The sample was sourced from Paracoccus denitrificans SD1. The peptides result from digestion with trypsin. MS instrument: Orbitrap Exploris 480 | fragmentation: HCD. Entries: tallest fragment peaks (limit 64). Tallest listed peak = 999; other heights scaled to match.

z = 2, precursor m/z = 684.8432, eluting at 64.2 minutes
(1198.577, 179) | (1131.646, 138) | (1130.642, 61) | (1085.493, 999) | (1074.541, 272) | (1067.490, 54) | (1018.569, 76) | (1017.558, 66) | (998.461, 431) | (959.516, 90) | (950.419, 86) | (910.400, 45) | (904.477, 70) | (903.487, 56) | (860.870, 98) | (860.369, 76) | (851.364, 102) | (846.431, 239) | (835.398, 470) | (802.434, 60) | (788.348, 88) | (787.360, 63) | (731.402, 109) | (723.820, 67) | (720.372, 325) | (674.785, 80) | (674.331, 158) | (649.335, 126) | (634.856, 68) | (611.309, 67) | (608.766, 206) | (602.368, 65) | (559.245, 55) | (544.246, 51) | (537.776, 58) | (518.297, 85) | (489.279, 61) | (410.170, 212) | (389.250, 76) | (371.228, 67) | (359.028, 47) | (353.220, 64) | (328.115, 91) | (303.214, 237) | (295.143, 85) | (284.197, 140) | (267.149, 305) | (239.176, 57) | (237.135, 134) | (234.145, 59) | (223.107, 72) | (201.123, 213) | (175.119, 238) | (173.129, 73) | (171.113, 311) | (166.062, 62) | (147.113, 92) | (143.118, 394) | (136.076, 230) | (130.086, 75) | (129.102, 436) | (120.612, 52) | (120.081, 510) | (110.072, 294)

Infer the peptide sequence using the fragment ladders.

The precursor ion (m/z 684.8432, charge 2+) has a neutral mass of 1367.672 Da.

The y ladder begins at 19.018 (water plus a proton) and is read from the C-terminus:
y1 175.119: +156.101 = R
y3 389.250: +214.131 = a gap that could be L/I + T
y4 518.297: +129.047 = E
y5 649.335: +131.038 = M
y6 720.372: +71.037 = A
y7 835.398: +115.026 = D
y8 998.461: +163.063 = Y
y9 1085.493: +87.032 = S
y10 1198.577: +113.084 = L/I
Subtract the last y ion from the whole peptide (MH+): 170.10 = a gap that could be A + V, or G + L/I

The b series is read from the N-terminus and starts from a proton (1.007):
b2 171.113: +170.106 = a gap that could be A + V, or G + L/I
b3 284.197: +113.084 = L/I
b4 371.228: +87.031 = S

These singly charged ions give only part of the sequence: <gap 170.106>LSYDAME<gap 214.131>R. Each L may be isoleucine.

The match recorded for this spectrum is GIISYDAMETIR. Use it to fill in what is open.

The gap of 170.106 is GI, calculated 170.106.
The gap of 214.131 is TI, calculated 214.132.
Calculated mass 1367.676 Da; observed 1367.672 Da.

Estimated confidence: high
Matched peaks:
m/z 175.119: y1
m/z 389.250: y3
m/z 518.297: y4
m/z 649.335: y5
m/z 720.372: y6
m/z 835.398: y7
m/z 998.461: y8
m/z 1085.493: y9
m/z 1198.577: y10
m/z 171.113: b2
m/z 284.197: b3
m/z 371.228: b4
m/z 1067.490: y9-H2O
m/z 353.220: b4-H2O
m/z 143.118: a2
m/z 173.129: internal-IS-CO
m/z 201.123: internal-IS
m/z 136.076: imm(Y)
Further peaks fit a co-eluting peptide: FFDIDEIADKR/2 at m/z 684.84, with b2 295.143, y2 303.214, b3 410.170, y4 489.279, y6 731.402, y7 846.431, y8 959.516, y9 1074.541